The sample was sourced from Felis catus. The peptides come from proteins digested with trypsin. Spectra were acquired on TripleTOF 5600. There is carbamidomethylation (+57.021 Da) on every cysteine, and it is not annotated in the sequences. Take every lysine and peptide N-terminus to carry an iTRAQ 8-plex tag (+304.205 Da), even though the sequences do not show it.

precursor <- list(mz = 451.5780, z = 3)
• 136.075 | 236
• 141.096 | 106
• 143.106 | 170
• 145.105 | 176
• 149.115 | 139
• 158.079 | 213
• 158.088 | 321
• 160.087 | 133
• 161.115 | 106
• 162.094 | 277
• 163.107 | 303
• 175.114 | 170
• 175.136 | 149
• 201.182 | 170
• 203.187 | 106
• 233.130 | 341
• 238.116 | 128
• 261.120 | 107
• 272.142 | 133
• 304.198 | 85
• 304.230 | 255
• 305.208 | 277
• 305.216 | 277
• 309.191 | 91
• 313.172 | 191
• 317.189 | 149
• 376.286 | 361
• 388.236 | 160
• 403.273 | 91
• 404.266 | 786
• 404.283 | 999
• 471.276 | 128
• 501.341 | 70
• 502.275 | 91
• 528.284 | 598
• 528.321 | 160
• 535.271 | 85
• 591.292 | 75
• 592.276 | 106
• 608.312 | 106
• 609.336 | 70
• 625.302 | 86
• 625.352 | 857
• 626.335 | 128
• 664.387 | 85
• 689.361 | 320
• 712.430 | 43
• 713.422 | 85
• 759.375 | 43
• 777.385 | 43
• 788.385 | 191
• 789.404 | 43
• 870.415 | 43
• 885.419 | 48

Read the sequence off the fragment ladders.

The precursor sits at m/z 451.5780 with charge 3+, so the neutral mass is 1351.712 Da.

y ions in order from the C-terminus, measured from water plus a proton (19.018):
y? 388.236: +369.218 = a gap that this step does not resolve
y? 535.271: +147.035 = M(+15.99)
y? 592.276: +57.005 = G
The gap from the last y ion to the whole peptide (MH+) is 760.44, which corresponds to a gap that this step does not resolve

Start at 1.007 (a proton) and follow the b series from the N-terminus:
b1 404.283: +403.276 = V with the terminal +304.21
b2 501.341: +97.058 = P
b3 664.387: +163.046 = Y

b 664.387 plus y 592.276 differs from the neutral mass plus two protons by 97.06 = P

Sequence with mass gaps: VPYPGM[Oxidation][369.218 Da].

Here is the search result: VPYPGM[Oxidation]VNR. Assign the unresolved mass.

369.218 Da is VNR, whose residues add up to 369.212.
Total: 1351.723 Da calculated, 1351.712 Da from the precursor.

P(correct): 98%
Assigned peaks: 136.075 (imm Y); 272.142 (y2-NH3); 305.216 (intact tag); 376.286 (a1); 388.236 (y3); 404.283 (b1); 501.341 (b2); 535.271 (y4); 592.276 (y5); 664.387 (b3)